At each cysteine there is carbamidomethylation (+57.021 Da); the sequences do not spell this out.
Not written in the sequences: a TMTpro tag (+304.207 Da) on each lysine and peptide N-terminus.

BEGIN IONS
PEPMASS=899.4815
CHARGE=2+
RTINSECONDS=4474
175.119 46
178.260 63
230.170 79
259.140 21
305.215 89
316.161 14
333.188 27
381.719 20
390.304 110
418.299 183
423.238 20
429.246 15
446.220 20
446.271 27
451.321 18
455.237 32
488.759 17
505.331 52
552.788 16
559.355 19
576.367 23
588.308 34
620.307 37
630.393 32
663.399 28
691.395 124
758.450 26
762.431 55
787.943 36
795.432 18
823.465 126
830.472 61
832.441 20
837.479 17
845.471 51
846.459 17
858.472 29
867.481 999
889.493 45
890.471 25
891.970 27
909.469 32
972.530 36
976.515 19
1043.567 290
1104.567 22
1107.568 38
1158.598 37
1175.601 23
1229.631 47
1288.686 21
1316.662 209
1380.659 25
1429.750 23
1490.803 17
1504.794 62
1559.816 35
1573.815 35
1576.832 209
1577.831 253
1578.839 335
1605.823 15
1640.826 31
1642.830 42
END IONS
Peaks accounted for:
  175.119 y1 +R
  333.188 y3 +GT
  446.271 y4 +L
  559.355 y5 +L
  630.393 y6 +A
  758.450 y7 +Q
  889.493 y8 +M
  1107.568 y10 +AM(ox)
  1380.659 y13 +SAD
  418.299 b1 +I
  505.331 b2 +S
  576.367 b3 +A
  691.395 b4 +D
  762.431 b5 +A
  909.469 b6 +M(ox)
  259.140 y2-NH3
  316.161 y3-NH3
  429.246 y4-NH3
  972.530 y9-CH4SO
  1043.567 y10-CH4SO
  1158.598 y11-CH4SO
  1229.631 y12-CH4SO
  1316.662 y13-CH4SO
  845.471 b6-CH4SO
  976.515 b7-CH4SO
  1104.567 b8-CH4SO
  1175.601 b9-CH4SO
  1288.686 b10-CH4SO
  1504.794 b12-H2O
  1605.823 b13-H2O
  390.304 a1
  663.399 a4
  867.481 precursor-CH4SO++
  890.471 precursor-H2O++
  305.215 intact tag
Peptide: ISADAM(ox)MQALLGTR
Estimated confidence: 0.99
Lower-ranked matches: none found
Elemental formula: C69[13C]7H133N19[15N]2O24S2
Cleavages seen: 12 of 13
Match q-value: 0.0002
From protein: Troponin I, cardiac muscle (Tnni3, P48787)
Stretches of unproven order: G12-T13

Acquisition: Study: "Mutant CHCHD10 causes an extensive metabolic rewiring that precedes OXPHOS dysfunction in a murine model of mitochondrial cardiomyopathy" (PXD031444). Source species: Mus musculus. Sample details: material: heart. Proteolysis was carried out with trypsin. Recorded with HCD fragmentation (instrument: Orbitrap Fusion Lumos).